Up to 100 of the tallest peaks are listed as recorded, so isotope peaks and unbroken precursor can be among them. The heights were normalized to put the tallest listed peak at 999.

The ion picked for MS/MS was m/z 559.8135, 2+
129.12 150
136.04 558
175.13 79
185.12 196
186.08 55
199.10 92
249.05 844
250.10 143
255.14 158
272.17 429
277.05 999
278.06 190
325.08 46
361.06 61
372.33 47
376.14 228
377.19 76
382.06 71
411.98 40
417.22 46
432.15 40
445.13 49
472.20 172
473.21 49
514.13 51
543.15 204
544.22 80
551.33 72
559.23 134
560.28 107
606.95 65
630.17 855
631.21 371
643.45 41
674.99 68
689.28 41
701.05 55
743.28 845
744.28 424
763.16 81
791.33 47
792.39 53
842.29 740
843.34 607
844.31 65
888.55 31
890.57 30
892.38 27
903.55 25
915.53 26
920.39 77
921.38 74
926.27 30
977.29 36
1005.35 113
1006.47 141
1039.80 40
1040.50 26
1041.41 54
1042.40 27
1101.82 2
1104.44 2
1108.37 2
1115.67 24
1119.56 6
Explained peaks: 136.04 = Y immonium | 175.13 = y1 | 249.05 = a2 | 272.17 = y2 or y5^2 | 277.05 = b2 | 376.14 = b3 | 377.19 = b3 M+1 | 472.20 = y4 | 473.21 = y4 M+1 | 543.15 = y5 | 544.22 = y5 M+1 | 630.17 = y6 | 631.21 = y6 M+1 | 743.28 = y7 | 744.28 = y7 M+1 | 842.29 = y8 | 1005.35 = y9
Top candidate: IYVISAAEPR
Estimated confidence: 0.99
Next best: -
PTMs: none
Monoisotopic mass: 1117.6132 Da
Matched intensity: 67%
Order taken from the database: A7-P9

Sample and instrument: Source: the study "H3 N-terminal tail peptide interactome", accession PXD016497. The sample material stems from Xenopus laevis. Experimental condition: material: egg extract; extract: biotinylated H3.3 N-terminal tail peptide pull-down, streptavidin beads. Cleavage enzyme: trypsin. Setup: Orbitrap Fusion, HCD. Fragment tolerance: 0.5 m/z.